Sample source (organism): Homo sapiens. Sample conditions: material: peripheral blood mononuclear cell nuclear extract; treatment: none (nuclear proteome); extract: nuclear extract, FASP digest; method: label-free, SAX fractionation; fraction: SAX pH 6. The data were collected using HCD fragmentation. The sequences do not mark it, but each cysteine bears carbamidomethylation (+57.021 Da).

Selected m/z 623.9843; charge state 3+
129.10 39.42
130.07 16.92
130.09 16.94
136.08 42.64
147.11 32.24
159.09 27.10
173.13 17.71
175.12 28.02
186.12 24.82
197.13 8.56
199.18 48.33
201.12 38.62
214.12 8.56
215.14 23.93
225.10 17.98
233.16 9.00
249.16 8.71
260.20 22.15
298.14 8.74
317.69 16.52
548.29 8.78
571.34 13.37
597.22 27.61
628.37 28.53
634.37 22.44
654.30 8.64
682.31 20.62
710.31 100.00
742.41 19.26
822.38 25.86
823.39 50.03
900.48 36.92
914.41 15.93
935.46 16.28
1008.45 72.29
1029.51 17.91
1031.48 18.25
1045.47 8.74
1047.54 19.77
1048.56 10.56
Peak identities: 147.11 -> y1 +K; 260.20 -> y2 +L; 571.34 -> y5 +PVD; 628.37 -> y6 +G; 742.41 -> y7 +N; 900.48 -> y9 +GT; 1047.54 -> y10 +F; 225.10 -> b2 +SH; 597.22 -> b6; 710.31 -> b7 +I; 823.39 -> b8 +I; 129.10 -> y1-H2O; 130.09 -> y1-NH3; 682.31 -> a7
Top candidate: SHGEEGIIFGTNGPVDLK
Conf.: very strong
Runners-up: none
Modifications: none | Molecular formula: C82H128N22O28 | Monoisotopic mass: 1868.9268 Da | Explained intensity: 45% | Backbone bonds with an ion: 10 of 17 | Source protein: Caspase-3 (CASP3, P42574) | Location: 120-137 | Observed mass: 1868.931 Da